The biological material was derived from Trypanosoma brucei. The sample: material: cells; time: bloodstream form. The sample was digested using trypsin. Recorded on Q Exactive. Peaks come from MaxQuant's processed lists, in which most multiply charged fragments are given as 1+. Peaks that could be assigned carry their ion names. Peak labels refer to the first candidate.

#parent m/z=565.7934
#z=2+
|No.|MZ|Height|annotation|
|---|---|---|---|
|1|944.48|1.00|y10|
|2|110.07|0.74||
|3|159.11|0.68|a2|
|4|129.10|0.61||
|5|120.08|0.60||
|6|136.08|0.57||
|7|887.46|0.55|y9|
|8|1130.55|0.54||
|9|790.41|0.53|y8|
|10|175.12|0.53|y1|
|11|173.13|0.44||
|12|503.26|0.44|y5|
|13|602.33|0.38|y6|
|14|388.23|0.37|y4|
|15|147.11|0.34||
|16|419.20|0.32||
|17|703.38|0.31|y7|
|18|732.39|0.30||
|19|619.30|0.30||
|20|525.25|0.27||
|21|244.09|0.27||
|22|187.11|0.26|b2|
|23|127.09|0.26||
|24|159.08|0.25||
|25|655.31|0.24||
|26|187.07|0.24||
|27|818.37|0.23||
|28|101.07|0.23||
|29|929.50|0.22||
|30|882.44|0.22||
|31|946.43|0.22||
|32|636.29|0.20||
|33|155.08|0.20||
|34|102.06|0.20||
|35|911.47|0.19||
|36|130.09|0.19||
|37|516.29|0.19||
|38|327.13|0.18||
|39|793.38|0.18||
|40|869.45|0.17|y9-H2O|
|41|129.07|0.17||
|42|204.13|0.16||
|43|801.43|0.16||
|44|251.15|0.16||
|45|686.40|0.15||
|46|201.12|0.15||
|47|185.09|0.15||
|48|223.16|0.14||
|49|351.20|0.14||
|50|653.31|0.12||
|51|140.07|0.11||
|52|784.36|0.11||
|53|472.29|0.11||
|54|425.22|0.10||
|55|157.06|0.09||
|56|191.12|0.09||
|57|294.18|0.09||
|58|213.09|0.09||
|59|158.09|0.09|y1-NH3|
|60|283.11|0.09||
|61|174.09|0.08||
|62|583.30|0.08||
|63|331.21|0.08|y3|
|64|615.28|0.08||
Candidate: SVGPSTVDGGVR - 99%
PTMs: none | Chemical formula: C46H79N15O18 | Bond coverage: 9 of 11 | Protein: Bacterial surface antigen (D15) domain-containing protein (Tb03.26J7.640, Q580K4) | Position in protein: 340-351 | Organism: Trypanosoma brucei | Neutral mass: 1129.572 Da